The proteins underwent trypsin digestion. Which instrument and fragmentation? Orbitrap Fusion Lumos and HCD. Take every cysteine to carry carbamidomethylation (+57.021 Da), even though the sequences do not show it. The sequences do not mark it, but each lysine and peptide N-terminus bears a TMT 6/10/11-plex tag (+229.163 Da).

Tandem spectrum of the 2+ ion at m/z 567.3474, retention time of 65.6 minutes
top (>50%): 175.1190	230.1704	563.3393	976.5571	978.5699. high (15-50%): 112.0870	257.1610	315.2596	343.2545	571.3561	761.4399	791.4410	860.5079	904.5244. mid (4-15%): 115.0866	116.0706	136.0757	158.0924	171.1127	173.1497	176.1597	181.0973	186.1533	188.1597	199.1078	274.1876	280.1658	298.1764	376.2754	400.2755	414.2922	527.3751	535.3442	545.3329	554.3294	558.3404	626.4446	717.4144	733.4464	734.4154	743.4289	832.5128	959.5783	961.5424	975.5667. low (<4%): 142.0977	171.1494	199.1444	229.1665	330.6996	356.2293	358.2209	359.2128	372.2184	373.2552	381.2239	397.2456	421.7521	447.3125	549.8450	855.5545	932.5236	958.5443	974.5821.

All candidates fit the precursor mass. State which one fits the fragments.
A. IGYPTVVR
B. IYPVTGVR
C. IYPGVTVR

A.

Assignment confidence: very high
Ion assignments: immonium R-NH3 (112.0870), immonium Y (136.0757), y1-NH3+ (158.0924), int PT-CO (171.1127), int VV-CO (171.1494), y1+ (175.1190), int PT-H2O (181.0973), int PT (199.1078), int VV (199.1444), whole tag (230.1704), y2-NH3+ (257.1610), y2+ (274.1876), int PTV-H2O (280.1658), int PTV (298.1764), a1+ (315.2596), b1+ (343.2545), y3-NH3+ (356.2293), y3+ (373.2552), int PTVV (397.2456), b2+ (400.2755), a3+ (535.3442), b3-H2O+ (545.3329), y5-NH3+ (554.3294), precursor-H2O++ (558.3404), b3+ (563.3393), y5+ (571.3561), a5+ (733.4464), y6+ (734.4154), b5-H2O+ (743.4289), b5+ (761.4399), y7+ (791.4410), a6+ (832.5128), b6+ (860.5079), b7+ (959.5783)